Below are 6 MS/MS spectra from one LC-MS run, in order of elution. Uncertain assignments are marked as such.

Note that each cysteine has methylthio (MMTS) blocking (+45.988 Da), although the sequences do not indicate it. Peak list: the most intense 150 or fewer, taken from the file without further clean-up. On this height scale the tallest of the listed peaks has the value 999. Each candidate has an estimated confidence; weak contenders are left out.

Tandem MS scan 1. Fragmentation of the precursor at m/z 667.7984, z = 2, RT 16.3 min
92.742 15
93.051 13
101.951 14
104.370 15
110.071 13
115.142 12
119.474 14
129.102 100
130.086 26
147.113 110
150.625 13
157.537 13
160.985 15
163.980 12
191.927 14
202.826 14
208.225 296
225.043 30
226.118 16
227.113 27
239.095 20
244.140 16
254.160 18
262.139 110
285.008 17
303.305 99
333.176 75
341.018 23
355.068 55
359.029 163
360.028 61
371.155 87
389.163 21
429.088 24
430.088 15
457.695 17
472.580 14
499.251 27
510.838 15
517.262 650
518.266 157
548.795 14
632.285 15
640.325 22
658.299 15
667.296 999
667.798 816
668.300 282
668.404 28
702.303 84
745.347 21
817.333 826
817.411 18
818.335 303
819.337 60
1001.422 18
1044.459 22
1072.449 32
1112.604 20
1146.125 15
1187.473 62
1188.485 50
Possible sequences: {"SREEAEDPSADK picked at isotope +1": "almost certain, 99%"}
Bonds covered: 7 of 11; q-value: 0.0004; Protein's organism: Mus musculus
Assignments:
prec(2+): 667.296
b7: 817.333
prec(2+)+i: 667.798
y5: 517.262
b7+i: 818.335
prec(2+)+2i: 668.300
y5+i: 518.266
y1: 147.113
y2: 262.139
y1-H2O: 129.102
int DPSA: 371.155
b6: 702.303
y3: 333.176
b11: 1187.473
b7+2i: 819.337
b11+i: 1188.485
b10: 1072.449
b2-NH3: 227.113
y5-H2O: 499.251
y1-NH3: 130.086
a10: 1044.459
b9: 1001.422
b8(2+): 457.695
b2: 244.140
y6: 632.285
prec-H2O(2+): 658.299

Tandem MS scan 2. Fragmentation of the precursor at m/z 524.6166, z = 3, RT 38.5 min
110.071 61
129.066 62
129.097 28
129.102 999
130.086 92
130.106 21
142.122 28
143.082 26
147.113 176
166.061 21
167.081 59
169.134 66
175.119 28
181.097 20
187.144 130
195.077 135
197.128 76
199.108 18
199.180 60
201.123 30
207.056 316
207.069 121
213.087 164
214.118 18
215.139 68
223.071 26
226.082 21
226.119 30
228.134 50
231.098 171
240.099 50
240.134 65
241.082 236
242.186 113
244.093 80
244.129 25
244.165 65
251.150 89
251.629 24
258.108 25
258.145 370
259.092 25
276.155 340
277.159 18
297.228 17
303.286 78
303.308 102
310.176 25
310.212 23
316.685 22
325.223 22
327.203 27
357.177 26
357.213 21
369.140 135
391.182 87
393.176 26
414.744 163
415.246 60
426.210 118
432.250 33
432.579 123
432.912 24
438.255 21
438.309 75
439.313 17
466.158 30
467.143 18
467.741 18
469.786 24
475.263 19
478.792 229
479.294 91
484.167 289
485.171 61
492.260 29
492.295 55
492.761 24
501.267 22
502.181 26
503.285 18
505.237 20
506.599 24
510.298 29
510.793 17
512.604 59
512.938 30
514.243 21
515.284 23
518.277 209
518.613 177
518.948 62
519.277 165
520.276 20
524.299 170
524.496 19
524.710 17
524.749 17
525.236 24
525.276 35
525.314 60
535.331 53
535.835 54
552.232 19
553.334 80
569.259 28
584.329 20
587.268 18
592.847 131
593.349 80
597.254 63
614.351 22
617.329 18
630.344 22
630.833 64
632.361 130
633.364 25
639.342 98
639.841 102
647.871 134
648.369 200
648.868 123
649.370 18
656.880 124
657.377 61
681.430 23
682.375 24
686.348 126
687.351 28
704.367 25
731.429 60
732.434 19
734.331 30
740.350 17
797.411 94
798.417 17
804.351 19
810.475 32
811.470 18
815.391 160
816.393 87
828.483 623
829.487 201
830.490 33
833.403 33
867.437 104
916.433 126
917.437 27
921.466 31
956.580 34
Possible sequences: {"EEQDIKPVIKDEK picked at isotope +1": "almost certain, 99%"}
Bonds covered: 10 of 12; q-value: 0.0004; Protein's organism: Mus musculus
Assignments:
y1-H2O: 129.102
y7: 828.483
y2-H2O: 258.145
y2: 276.155
b4-H2O: 484.167
b2-H2O: 241.082
y8(2+): 478.792
prec-H2O(3+): 518.277
y7+i: 829.487
y11-NH3(2+): 648.369
prec-H2O(3+)+i: 518.613
y1: 147.113
a2: 231.098
y7(2+): 414.744
b3-H2O: 369.140
y11-H2O(2+): 647.871
y10(2+): 592.847
y5: 632.361
y11(2+): 656.880
y11-NH3(2+)+i: 648.868
int IK: 242.186
b11-H2O(2+)+i: 639.841
b11-H2O(2+): 639.342
y1-NH3: 130.086
y8(2+)+i: 479.294
y3: 391.182
int QD: 244.093
y10(2+)+i: 593.349
int PVIKD: 553.334
int PV: 197.128
int IKPV: 438.309
int PV-CO: 169.134
b5-H2O: 597.254
prec-H2O(3+)+2i: 518.948
b4-H2O+i: 485.171
y11(2+)+i: 657.377
y7(2+)+i: 415.246
y6: 731.429
y9(2+)+i: 535.835
y9(2+): 535.331
int EQ-H2O: 240.099
y8: 956.580
y7+2i: 830.490
y7-H2O: 810.475
b8-H2O: 921.466
int QDI: 357.177
b4: 502.181
int EQ: 258.108
int KD: 244.129
b2: 259.092
y5+i: 633.364
int PVIKDE: 682.375
y4-NH3(2+): 251.629
y8-H2O(2+): 469.786
int PVI: 310.212
y4-H2O: 501.267
y5(2+): 316.685
y5-H2O: 614.351
int KPV: 325.223
y1-H2O+i: 130.106
y6-H2O(2+): 357.213
y11(3+): 438.255
y10-NH3(2+): 584.329
y6+i: 732.434
y2+i: 277.159
y11-NH3(2+)+2i: 649.370
int IKPV+i: 439.313

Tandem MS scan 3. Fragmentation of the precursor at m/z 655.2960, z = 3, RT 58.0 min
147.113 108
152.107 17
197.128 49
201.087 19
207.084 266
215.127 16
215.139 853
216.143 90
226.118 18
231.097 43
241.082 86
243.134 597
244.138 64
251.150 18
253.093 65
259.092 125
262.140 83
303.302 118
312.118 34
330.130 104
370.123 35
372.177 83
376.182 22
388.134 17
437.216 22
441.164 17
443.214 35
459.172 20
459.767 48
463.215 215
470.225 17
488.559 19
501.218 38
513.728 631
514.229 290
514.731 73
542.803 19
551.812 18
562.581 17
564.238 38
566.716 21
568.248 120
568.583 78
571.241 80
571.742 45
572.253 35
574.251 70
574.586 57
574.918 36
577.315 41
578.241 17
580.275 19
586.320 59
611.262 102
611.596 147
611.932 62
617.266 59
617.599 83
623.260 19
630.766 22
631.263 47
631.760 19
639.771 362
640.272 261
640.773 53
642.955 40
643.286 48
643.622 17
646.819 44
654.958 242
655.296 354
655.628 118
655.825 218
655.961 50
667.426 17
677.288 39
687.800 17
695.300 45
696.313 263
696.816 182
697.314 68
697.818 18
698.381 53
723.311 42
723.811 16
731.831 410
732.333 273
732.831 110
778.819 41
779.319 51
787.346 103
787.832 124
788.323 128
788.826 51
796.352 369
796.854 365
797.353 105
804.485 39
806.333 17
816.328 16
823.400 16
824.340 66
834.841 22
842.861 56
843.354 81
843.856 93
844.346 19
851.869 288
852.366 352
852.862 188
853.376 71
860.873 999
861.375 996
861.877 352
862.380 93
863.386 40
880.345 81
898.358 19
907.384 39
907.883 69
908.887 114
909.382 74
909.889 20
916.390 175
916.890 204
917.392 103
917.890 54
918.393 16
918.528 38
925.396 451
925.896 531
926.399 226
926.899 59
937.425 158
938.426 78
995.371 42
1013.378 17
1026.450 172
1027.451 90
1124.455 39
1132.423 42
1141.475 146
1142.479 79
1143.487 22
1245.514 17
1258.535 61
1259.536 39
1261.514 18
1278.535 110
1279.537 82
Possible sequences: {"LEEEALHDYREDSNDK picked at isotope +1": "almost certain, 99%"}
Bonds covered: 13 of 15; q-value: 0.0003; Protein's organism: Mus musculus
Assignments:
y14(2+): 860.873
y14(2+)+i: 861.375
a2: 215.139
y8(2+): 513.728
b2: 243.134
y15(2+)+i: 925.896
y15(2+): 925.396
y12(2+): 731.831
y13(2+): 796.352
y13(2+)+i: 796.854
y10(2+): 639.771
prec(3+)+i: 655.296
y14-NH3(2+): 852.366
y14(2+)+2i: 861.877
y8(2+)+i: 514.229
y14-H2O(2+): 851.869
y12(2+)+i: 732.333
y11(2+): 696.313
y10(2+)+i: 640.272
prec(3+): 654.958
y15(2+)+2i: 926.399
y4: 463.215
y15-H2O(2+)+i: 916.890
y14-NH3(2+)+i: 852.862
y11(2+)+i: 696.816
y15-H2O(2+): 916.390
y8: 1026.450
b8: 937.425
y9: 1141.475
int EE: 259.092
y13-NH3(2+): 787.832
prec(3+)+2i: 655.628
b15(2+): 908.887
y12(2+)+2i: 732.831
y10: 1278.535
y1: 147.113
y13(2+)+2i: 797.353
int EEA: 330.130
y15-H2O(2+)+2i: 917.392
y13-H2O(2+): 787.346
y14(2+)+3i: 862.380
y8+i: 1027.451
a2+i: 216.143
int EE-H2O: 241.082
y2: 262.140
b3: 372.177
y15(3+)+i: 617.599
y10+i: 1279.537
y9(2+): 571.241
y9+i: 1142.479
b8+i: 938.426
b15(2+)+i: 909.382
y8(2+)+2i: 514.731
y14(3+): 574.251
y11(2+)+2i: 697.314
int HD: 253.093
b2+i: 244.138
y15(3+): 617.266
y15(2+)+3i: 926.899
y14(3+)+i: 574.586
b14-NH3(2+): 842.861
y15-H2O(2+)+3i: 917.890
y10(2+)+2i: 640.773
prec(3+)+3i: 655.961
y10-NH3(2+): 631.263
y9(2+)+i: 571.742
int EE-CO: 231.097
y12-NH3(2+): 723.311
y9-NH3: 1124.455
b4: 501.218
int DYRE: 564.238
y14(3+)+2i: 574.918
int EEE-H2O: 370.123
b5: 572.253
int EEAL: 443.214
int EEA-H2O: 312.118
y10-H2O(2+): 630.766
y3: 376.182
int ALHD: 437.216
y9+2i: 1143.487
b15(2+)+2i: 909.889
int EEEA: 459.172
int EA: 201.087
y10-NH3(2+)+i: 631.760
int LH: 251.150
y10-NH3: 1261.514
y11(2+)+3i: 697.818
int EEE: 388.134
y5: 578.241
y11-NH3(2+): 687.800
y12-NH3(2+)+i: 723.811

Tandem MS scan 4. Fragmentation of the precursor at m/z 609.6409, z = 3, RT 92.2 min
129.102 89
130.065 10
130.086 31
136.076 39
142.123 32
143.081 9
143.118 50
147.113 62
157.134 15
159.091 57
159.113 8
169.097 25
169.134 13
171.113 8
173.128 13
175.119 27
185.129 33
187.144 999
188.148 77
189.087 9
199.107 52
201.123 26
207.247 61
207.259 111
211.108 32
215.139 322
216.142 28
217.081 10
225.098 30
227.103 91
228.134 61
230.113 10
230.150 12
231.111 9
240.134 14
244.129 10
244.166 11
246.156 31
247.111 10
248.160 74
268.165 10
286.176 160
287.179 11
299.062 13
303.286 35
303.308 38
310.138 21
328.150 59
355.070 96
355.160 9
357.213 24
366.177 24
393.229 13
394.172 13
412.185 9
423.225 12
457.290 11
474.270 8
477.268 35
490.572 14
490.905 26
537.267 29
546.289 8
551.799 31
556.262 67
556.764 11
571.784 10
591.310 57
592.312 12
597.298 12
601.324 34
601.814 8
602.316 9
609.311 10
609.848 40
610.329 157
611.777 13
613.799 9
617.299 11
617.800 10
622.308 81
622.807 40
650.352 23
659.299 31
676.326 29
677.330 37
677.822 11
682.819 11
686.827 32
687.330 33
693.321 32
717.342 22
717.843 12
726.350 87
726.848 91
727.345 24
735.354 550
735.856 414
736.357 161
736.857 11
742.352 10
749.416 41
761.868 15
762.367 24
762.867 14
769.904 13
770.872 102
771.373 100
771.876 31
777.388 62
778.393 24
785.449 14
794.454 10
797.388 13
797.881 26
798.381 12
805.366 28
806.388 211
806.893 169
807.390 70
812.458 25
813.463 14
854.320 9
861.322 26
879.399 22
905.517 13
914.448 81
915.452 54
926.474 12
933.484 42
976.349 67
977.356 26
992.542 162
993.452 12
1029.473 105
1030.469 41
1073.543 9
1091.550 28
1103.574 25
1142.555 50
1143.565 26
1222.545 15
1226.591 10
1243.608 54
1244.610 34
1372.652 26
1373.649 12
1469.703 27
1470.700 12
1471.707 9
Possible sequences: {"TLAAPETLDHWNTQTK picked at isotope +1": "almost certain, 99%"}
Bonds covered: 13 of 15; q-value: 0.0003; Protein's organism: Mus musculus
Assignments:
a2: 187.144
y12(2+): 735.354
y12(2+)+i: 735.856
b2: 215.139
y14(2+): 806.388
y14(2+)+i: 806.893
y12(2+)+2i: 736.357
b3: 286.176
y8: 1029.473
y13(2+): 770.872
y13(2+)+i: 771.373
y12-NH3(2+): 726.848
int PE: 227.103
y1-H2O: 129.102
y12-H2O(2+): 726.350
y10(2+): 622.308
y7: 914.448
a2+i: 188.148
y2: 248.160
y14(2+)+2i: 807.390
int PETLD: 556.262
y6: 777.388
y1: 147.113
int PET: 328.150
y5: 591.310
immonium W: 159.091
y10: 1243.608
y7+i: 915.452
int PE-CO: 199.107
y9: 1142.555
y8+i: 1030.469
y10(2+)+i: 622.807
y4: 477.268
y10+i: 1244.610
int LA: 185.129
y11(2+)+i: 687.330
int PETLDH: 693.321
y11(2+): 686.827
y1-NH3: 130.086
y13(2+)+2i: 771.876
b2+i: 216.142
y12: 1469.703
y14-NH3(2+): 797.881
y11: 1372.652
y9+i: 1143.565
int AP: 169.097
int LDH: 366.177
y6+i: 778.393
b4: 357.213
y13-NH3(2+): 762.367
y12-NH3(2+)+i: 727.345
b13-NH3(2+): 717.342
int PET-H2O: 310.138
y13-H2O(2+): 761.868
int LA-CO: 157.134
y13-NH3(2+)+i: 762.867
int AAP: 240.134
y14-H2O(2+): 797.388
y11+i: 1373.649
y14-NH3(2+)+i: 798.381
y12+i: 1470.700
b13-NH3(2+)+i: 717.843
y5+i: 592.312
y2-H2O: 230.150
b3+i: 287.179
y12(2+)+3i: 736.857
y11-H2O(2+): 677.822
b3-H2O: 268.165
prec(3+): 609.311
int TQ: 230.113
y9(2+): 571.784
int AA: 143.081
y12+2i: 1471.707
y10-NH3(2+): 613.799

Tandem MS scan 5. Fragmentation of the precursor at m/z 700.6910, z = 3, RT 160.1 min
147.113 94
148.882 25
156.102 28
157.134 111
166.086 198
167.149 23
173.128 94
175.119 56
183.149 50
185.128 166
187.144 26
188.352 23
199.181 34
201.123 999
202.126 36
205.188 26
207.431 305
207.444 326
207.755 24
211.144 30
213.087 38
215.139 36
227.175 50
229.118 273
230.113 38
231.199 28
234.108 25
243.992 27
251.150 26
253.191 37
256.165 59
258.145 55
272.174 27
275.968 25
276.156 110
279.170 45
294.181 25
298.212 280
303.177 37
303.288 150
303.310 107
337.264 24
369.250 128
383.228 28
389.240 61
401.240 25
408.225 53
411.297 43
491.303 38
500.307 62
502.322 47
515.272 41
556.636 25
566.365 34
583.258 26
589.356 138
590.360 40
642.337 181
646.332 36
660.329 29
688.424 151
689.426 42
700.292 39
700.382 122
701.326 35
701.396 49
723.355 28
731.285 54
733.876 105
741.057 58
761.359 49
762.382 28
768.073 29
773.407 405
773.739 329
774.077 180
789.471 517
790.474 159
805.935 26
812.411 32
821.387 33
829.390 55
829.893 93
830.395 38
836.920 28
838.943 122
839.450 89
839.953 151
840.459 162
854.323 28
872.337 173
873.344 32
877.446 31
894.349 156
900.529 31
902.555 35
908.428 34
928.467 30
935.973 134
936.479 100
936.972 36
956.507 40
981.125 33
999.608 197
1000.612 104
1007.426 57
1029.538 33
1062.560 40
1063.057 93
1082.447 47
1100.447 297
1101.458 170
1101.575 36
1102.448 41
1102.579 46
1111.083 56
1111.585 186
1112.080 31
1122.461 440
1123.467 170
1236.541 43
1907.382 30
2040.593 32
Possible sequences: {"DITQQHLCDPLTVSLIEK picked at isotope +1": "almost certain, 98%"}
Bonds covered: 10 of 17; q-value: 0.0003; Protein's organism: Mus musculus
Assignments:
a2: 201.123
y7: 789.471
b9: 1100.447
b2: 229.118
y9: 999.608
b9+i: 1101.458
y7+i: 790.474
y6: 688.424
y5: 589.356
y16(2+): 935.973
y2: 276.156
y9+i: 1000.612
y16(2+)+i: 936.479
y1: 147.113
y9(2+): 500.307
y3: 389.240
y2-H2O: 258.145
y4: 502.322
b9-H2O: 1082.447
y6+i: 689.426
y5+i: 590.360
y9-H2O(2+): 491.303
a2+i: 202.126
y8: 902.555
y14-H2O(2+): 812.411
int LTVS: 401.240

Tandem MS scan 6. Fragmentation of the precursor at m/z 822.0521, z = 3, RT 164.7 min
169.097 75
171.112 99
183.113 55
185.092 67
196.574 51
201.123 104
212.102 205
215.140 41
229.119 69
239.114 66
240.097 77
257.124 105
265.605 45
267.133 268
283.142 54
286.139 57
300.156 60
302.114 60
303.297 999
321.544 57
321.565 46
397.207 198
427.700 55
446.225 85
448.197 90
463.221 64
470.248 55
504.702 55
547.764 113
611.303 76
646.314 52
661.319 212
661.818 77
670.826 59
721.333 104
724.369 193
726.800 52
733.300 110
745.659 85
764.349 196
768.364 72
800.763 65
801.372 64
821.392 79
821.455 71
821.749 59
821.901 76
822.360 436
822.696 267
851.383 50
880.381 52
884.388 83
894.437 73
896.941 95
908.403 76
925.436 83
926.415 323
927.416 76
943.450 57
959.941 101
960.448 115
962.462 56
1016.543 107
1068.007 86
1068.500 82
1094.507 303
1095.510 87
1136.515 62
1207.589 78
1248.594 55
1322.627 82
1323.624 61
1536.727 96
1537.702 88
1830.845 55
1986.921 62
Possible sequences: {"LSEPNMASISGQ[Deamidated]LEELYMAHSR": "more likely than not, 75%", "LSEPN[Deamidated]MASISGQLEELYMAHSR": "less likely, 5%", "something unlisted": "less likely, 20%"}
The peaks do not settle the modification site.
Assignments (first sequence):
b9-NH3: 926.415
y6: 764.349
b2: 201.123
y16(2+): 896.941
y19(2+): 1068.007
b9-H2O: 925.436
y19(2+)+i: 1068.500
b9-NH3+i: 927.416
b21-H2O(2+): 1136.515
b9: 943.450
y17(2+): 962.462
y4: 470.248
y10: 1248.594
b2-H2O: 183.113

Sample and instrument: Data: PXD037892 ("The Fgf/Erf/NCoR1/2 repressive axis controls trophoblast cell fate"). Species of origin: Mus musculus. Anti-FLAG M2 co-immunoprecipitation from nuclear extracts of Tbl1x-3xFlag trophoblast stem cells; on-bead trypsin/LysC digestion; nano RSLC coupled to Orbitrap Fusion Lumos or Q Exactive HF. Sample details: strain: TSGFP trophoblast stem cell line; material: trophoblast stem cells; genotype: Tbl1x-3xFlag overexpression; treatment: PD0325901; dose: 3 µM; extract: anti-FLAG co-immunoprecipitation of nuclear extract, on-bead digest; method: Q Exactive HF. Enzyme: trypsin. Tandem mass spectra were obtained by HCD.